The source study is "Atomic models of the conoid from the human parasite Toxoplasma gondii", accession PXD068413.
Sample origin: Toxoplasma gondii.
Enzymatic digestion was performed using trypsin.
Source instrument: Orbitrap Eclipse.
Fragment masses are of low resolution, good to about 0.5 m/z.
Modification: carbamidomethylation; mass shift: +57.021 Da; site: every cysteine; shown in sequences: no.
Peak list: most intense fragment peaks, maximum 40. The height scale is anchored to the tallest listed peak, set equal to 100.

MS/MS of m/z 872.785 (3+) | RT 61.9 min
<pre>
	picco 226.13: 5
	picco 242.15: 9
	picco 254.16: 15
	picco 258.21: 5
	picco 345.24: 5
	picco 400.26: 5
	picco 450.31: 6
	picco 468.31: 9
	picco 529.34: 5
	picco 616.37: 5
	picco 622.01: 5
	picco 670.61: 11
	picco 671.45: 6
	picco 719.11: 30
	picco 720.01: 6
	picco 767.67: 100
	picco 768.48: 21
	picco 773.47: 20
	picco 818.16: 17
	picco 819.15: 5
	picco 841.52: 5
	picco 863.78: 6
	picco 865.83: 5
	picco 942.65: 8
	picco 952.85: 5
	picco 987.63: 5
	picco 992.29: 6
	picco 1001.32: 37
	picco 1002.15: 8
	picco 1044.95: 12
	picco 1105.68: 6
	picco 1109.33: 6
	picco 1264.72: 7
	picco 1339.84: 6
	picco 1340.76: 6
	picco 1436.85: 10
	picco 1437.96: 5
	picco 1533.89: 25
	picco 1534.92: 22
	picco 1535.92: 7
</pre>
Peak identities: 942.65 [y9], 1105.68 [y10], 622.01 [y11^2], 1339.84 [y12], 670.61 [y12^2], 1436.85 [y13], 719.11 [y13^2], 1533.89 [y14], 767.67 [y14^2], 818.16 [y15^2], 952.85 [y18^2], 1001.32 [y19^2], 1044.95 [y20^2], 529.34 [b5], 616.37 [b6], 992.29 [y19-18^2], 841.52 [a9], 254.16 [b3-18 or y2-18], 1340.76 [y12 M+1], 1437.96 [y13 M+1], 1534.92 [y14 M+1]
Match: ASLQESPGVLTPPPHYASLSSPQPR
ID confidence: 98%
Modifications: none
Monoisotopic mass: 2615.3344 Da
Intensity explained: 70%
Backbone bonds with an ion: 10 of 24
From protein: Pyruvate dehydrogenase complex subunit PDH-E3I (PDHE3I, S8GG49)
Location: 97-121
Protein's organism: Toxoplasma gondii